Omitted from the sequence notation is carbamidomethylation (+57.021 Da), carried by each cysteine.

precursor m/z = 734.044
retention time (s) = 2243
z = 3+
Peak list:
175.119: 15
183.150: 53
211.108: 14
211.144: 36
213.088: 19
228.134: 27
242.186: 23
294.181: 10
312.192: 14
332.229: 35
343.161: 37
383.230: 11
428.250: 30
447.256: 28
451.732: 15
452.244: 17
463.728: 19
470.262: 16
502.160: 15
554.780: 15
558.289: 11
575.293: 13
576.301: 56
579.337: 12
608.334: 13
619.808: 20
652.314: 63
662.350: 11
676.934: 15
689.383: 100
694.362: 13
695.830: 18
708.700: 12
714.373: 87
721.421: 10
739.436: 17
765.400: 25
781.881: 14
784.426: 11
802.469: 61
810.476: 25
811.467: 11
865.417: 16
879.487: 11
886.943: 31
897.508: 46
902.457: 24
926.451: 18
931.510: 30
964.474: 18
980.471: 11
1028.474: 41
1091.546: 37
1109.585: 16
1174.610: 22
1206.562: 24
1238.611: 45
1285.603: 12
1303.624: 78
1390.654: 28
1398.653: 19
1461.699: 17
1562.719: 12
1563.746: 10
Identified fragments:
ion	m/z
y(3) +GKK	332.229
y(4) +D	447.256
y(5) +E	576.301
y(6) +I	689.383
y(7) +I	802.469
y(8) +E	931.510
y(9) +C	1091.546
y(10) +D	1206.562
y(11) +P	1303.624
y(11) 2+	652.314
y(12) +S	1390.654
y(12) 2+	695.830
y(13) +A	1461.699
y(14) 2+ +T	781.881
y(16) 2+ +PL	886.943
b(2) +LK	242.186
b(4) +GE	428.250
b(7) +PLT	739.436
b(8) +A	810.476
b(9) +S	897.508
b(11) +PD	1109.585
b(13) +CE	1398.653
y(5)-H2O	558.289
y(11)-H2O	1285.603
b(7)-H2O	721.421
b(9)-H2O	879.487
internal PL-CO	183.150
internal PL	211.144
internal PD	213.088
internal PLT-H2O	294.181
internal PLT	312.192
internal PLTA	383.230
internal PLTAS	470.262
internal PDCE	502.160
Top candidate: LKGEPLTASPDCEIIEDGKK
Confidence in the match: secure
Formula: C94H158N24O34S
Monoisotopic mass: 2199.1093 Da
Explained intensity: 62%
Cleavages seen: 14 of 19
From protein: Titin (Ttn, A2ASS6)

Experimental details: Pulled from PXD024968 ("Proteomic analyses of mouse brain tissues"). Sample: Mus musculus. Enzyme used for proteolysis: trypsin. Recorded with HCD fragmentation (instrument: Q Exactive HF).